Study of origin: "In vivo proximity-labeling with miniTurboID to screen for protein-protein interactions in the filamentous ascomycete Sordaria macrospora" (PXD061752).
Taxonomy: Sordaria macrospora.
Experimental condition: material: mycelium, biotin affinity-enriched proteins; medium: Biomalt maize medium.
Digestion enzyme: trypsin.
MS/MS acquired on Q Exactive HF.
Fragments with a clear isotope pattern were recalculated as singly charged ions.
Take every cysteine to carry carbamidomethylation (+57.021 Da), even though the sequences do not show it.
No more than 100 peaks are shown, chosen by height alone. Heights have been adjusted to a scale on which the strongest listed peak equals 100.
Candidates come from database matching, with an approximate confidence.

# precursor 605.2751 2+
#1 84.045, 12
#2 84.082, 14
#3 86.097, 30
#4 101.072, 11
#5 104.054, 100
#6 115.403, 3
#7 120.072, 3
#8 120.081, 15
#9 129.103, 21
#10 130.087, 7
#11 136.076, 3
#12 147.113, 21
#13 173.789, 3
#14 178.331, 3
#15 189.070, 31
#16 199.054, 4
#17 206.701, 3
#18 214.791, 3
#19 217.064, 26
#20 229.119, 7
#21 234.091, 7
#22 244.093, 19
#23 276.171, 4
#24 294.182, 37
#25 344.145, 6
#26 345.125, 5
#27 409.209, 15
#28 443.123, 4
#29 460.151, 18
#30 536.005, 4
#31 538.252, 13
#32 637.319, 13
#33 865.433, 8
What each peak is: 147.113: y1 +K; 294.182: y2 +F; 409.209: y3 +D; 538.252: y4 +E; 637.319: y5 +V; 865.433: y7 +DL; 217.064: b2 +[Formyl]-GM; 345.125: b3 +Q; 460.151: b4 +D; 129.103: y1-H2O; 130.087: y1-NH3; 276.171: y2-H2O; 199.054: b2-H2O; 443.123: b4-NH3; 189.070: a2; 229.119: int. DL; 244.093: int. QD; 344.145: int. VED; 84.045: immonium E-H2O; 84.082: immonium K-NH3; 86.097: immonium L/I; 101.072: immonium Q; 104.054: immonium M; 120.081: immonium F
Top hit: [Formyl]-GMQDLVEDFK
Confidence in the match: 85%
Monoisotopic mass: 1208.5383 Da | Precursor error: -2.2 ppm | Organism: Homo sapiens | Observed mass: 1208.536 Da | Order not shown by the fragments: G1-M2